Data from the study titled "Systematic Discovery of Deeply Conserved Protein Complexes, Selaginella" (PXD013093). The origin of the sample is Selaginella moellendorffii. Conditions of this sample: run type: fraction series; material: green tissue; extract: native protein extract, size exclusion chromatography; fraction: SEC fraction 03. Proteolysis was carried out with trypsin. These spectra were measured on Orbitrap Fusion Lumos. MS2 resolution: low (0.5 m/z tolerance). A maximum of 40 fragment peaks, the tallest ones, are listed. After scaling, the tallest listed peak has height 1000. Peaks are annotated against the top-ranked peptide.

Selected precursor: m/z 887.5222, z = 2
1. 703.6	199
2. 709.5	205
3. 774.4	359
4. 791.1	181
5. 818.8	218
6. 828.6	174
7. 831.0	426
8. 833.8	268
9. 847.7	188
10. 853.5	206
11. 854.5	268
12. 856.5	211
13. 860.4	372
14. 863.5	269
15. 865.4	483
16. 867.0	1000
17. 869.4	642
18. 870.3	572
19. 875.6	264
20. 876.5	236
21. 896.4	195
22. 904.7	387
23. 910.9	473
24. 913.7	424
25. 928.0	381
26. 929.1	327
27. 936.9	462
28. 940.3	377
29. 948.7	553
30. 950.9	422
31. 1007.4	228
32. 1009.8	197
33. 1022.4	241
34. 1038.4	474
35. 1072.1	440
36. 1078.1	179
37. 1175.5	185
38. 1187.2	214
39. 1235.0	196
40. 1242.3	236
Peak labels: 774.4: y13++; 831.0: y14++ +L; 703.6: b6
Proposed peptide: LLLISYLDEEVLVVR
Certainty: 90%
Runners-up: n/a
Molecular formula: C83H140N18O24 | Monoisotopic mass: 1773.0288 Da | Intensity explained: 7% | Bonds covered: 3 of 14 | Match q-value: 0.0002 | Order not fixed by the main ion series: L3-Y6, L7-R15